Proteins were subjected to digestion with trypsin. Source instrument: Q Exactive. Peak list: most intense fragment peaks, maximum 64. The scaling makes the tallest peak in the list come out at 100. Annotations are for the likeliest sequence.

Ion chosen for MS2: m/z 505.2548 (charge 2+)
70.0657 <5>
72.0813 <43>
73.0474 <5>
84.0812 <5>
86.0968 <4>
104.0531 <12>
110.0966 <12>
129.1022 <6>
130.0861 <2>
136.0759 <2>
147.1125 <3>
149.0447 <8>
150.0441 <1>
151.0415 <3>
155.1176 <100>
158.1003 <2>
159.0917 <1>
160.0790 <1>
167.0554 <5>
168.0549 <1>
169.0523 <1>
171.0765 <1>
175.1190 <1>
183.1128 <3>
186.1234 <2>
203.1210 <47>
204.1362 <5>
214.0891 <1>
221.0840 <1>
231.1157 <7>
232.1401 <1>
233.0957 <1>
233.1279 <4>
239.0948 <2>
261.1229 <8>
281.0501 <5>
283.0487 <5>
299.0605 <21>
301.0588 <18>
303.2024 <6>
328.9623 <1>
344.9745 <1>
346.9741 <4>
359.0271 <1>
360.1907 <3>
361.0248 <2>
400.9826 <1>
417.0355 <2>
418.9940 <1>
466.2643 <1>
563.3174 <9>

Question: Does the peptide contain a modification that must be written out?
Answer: No, there is none to report.

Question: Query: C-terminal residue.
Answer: K = lysine.

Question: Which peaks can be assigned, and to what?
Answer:
  147.1125 y1 +K
  204.1362 y2 +G
  303.2024 y3 +V
  466.2643 y4 +Y
  563.3174 y5 +P
  231.1157 b2 +VM
  129.1022 y1-H2O
  130.0861 y1-NH3
  186.1234 y2-H2O
  203.1210 a2
  360.1907 internal PYV
  70.0657 imm. P
  72.0813 imm. V
  84.0812 imm. K-NH3
  104.0531 imm. M
  136.0759 imm. Y

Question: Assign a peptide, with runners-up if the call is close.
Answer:
1) VMTDPYVGK: almost certain

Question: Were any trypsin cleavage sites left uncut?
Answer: Zero.

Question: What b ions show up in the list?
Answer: b2.